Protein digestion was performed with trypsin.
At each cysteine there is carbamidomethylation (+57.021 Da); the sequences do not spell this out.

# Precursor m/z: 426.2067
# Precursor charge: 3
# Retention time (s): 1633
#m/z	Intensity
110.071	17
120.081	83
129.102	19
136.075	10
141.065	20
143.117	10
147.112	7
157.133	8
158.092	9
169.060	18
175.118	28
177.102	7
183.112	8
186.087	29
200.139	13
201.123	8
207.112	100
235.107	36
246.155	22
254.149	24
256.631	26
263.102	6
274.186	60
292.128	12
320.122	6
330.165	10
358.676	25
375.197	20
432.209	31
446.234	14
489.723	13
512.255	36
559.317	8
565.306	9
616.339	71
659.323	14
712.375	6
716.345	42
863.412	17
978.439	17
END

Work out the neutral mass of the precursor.
Taking the proton mass 1.00728 off the m/z and then multiplying by 3 gives 1275.598 Da.

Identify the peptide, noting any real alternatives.
ANIDFGFHEAR
Confidence: 0.99

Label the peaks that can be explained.
immonium F 120.081
y6 716.345
DF-CO internal 235.107
y4 512.255
y7++ 432.209
b2 186.087
y1 175.118
y4++ 256.631
y6++ 358.676
y2 246.155
y3 375.197
b2-NH3 169.060
y8 978.439
immonium H 110.071
y7 863.412
y5 659.323
y8++ 489.723
y5++ 330.165
a2 158.092
DFG internal 320.122
DF internal 263.102

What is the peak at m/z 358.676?
m/z: 358.676 | Ion: y6++ | Description: the last 6 residues (GFHEAR), charge 2+

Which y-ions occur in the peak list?
y1, y2, y3, y4, y5, y6, y7 and y8.